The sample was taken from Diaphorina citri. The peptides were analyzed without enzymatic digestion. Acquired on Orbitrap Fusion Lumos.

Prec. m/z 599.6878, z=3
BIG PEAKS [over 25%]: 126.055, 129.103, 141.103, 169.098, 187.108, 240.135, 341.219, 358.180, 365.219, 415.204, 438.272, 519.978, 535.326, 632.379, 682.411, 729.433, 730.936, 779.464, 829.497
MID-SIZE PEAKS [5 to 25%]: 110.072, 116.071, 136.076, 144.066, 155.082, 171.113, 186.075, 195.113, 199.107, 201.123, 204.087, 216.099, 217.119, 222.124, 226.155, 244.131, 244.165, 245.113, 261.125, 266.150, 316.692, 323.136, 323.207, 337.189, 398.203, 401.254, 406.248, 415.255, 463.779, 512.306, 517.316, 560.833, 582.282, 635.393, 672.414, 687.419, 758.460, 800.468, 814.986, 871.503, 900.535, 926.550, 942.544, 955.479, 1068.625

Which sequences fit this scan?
{"APAPPPPKVAAAPPPPPPK": "very strong"}

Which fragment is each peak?
244.165,y2
341.219,y3
171.113,y3^2
438.272,y4
535.326,y5
632.379,y6
316.692,y6^2
729.433,y7
365.219,y7^2
800.468,y8
871.503,y9
942.544,y10
682.411,y14^2
730.936,y15^2
779.464,y16^2
519.978,y16^3
814.986,y17^2
169.098,b2
240.135,b3
337.189,b4
926.550,b10
463.779,b10^2
1068.625,b12
129.103,y1-18
226.155,y2-18
323.207,y3-18
222.124,b3-18
141.103,a2
195.113,internal-PP
266.150,internal-PAP
517.316,internal-PPPPK